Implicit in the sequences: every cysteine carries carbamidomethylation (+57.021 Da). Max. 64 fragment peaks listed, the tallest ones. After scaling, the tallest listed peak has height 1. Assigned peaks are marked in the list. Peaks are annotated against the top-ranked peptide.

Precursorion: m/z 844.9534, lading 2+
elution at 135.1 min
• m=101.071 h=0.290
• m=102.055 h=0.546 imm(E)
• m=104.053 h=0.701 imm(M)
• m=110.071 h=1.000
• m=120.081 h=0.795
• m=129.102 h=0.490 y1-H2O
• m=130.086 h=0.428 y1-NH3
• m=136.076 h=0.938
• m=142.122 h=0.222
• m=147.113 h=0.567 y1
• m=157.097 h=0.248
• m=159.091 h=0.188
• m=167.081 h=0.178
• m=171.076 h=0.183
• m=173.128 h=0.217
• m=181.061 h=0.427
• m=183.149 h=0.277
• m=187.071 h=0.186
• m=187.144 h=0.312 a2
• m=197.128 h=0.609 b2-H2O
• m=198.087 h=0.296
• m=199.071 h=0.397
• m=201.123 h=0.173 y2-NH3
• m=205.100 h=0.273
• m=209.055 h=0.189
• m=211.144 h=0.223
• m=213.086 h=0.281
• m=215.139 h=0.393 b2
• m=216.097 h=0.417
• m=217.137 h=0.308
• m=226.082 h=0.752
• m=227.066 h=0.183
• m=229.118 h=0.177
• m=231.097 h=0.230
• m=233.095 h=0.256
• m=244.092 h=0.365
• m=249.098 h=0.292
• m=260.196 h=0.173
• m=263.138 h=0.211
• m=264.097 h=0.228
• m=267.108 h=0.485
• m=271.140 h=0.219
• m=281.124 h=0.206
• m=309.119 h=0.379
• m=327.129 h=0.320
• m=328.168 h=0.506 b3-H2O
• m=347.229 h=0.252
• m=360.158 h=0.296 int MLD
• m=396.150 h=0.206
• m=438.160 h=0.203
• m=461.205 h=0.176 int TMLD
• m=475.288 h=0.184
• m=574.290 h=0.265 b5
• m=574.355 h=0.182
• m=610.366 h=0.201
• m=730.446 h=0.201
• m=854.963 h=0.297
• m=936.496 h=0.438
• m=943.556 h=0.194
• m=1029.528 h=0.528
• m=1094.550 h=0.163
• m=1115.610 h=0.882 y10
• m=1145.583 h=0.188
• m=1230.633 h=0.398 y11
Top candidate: ITMLDPLTNMVELAK
Confidence: 0.90
Mods: none | Molecular formula: C74H129N17O23S2 | Error: +2.0 ppm | Intensity explained: 31% | Bond coverage: 4 of 14 | Protein's organism: Brugia malayi | Precursor neutral mass: 1687.892 Da
Probable second peptide in the scan: ENTEGEYSGIEHEIVNGVVQSIK (3+), giving 244.092 b2, 260.196 y2, 347.229 y3, 475.288 y4, 574.355 y5, 730.446 y7, 943.556 y9

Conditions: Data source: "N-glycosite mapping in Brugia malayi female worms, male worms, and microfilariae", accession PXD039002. The sample was obtained from Brugia malayi. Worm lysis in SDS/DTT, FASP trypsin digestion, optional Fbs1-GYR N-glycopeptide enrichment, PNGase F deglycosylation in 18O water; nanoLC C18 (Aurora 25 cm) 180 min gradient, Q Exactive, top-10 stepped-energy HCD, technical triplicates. Conditions of this sample: material: microfilariae; time: microfilariae; treatment: PNGase F deglycosylation in 18O water; extract: total tryptic peptides (no enrichment). Digest: trypsin. MS instrument: Q Exactive | fragmentation: HCD.